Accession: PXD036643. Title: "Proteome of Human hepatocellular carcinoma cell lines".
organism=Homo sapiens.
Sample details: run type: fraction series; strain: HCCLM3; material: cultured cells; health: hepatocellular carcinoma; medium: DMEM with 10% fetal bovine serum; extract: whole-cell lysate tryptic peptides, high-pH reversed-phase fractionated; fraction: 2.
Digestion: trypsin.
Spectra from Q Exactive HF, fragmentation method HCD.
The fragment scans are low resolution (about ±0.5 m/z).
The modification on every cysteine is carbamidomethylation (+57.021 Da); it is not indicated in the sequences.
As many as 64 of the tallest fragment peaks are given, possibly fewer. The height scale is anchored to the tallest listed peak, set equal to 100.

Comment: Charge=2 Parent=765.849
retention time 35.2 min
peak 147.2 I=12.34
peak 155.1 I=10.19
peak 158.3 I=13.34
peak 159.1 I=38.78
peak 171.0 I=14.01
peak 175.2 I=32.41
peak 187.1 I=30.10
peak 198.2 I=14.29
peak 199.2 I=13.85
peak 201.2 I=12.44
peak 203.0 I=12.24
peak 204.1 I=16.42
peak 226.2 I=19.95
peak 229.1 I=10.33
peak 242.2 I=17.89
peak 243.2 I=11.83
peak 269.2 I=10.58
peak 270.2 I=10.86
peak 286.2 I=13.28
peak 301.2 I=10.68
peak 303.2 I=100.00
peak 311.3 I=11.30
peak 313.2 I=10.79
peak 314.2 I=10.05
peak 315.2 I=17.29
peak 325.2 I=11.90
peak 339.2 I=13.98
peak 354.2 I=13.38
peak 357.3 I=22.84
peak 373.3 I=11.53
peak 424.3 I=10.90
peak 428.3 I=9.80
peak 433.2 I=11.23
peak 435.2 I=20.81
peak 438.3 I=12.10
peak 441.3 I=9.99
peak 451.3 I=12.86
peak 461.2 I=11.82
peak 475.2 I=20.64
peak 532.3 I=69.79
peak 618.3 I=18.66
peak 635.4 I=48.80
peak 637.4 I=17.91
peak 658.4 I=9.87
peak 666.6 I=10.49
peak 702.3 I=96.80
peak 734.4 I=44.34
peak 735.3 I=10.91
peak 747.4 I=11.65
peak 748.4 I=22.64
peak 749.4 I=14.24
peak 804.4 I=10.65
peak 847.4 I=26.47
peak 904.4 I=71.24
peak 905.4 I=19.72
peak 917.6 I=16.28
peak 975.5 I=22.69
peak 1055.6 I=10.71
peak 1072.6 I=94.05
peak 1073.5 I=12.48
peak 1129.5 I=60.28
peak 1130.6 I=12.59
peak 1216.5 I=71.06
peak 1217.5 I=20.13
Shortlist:
  DAQSGPAGLVCGDQR - 99%
Mods: only the fixed ones | Share of listed intensity explained: 52% | Backbone bonds with an ion: 12 of 14 | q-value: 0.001 | Protein match: DNA-directed RNA polymerase III subunit RPC5 (POLR3E, Q9NVU0) | Measured neutral mass: 1529.683 Da
Explained peaks:
m/z 159.1: a2
m/z 175.2: y1
m/z 187.1: b2
m/z 286.2: y2-NH3
m/z 303.2: y2
m/z 315.2: b3
m/z 424.3: y7 2+
m/z 475.2: y4
m/z 635.4: y5
m/z 734.4: y6
m/z 735.3: y6 13C
m/z 847.4: y7
m/z 904.4: y8
m/z 905.4: y8 13C
m/z 975.5: y9
m/z 1072.6: y10
m/z 1073.5: y10 13C
m/z 1129.5: y11
m/z 1130.6: y11 13C
m/z 1216.5: y12
m/z 1217.5: y12 13C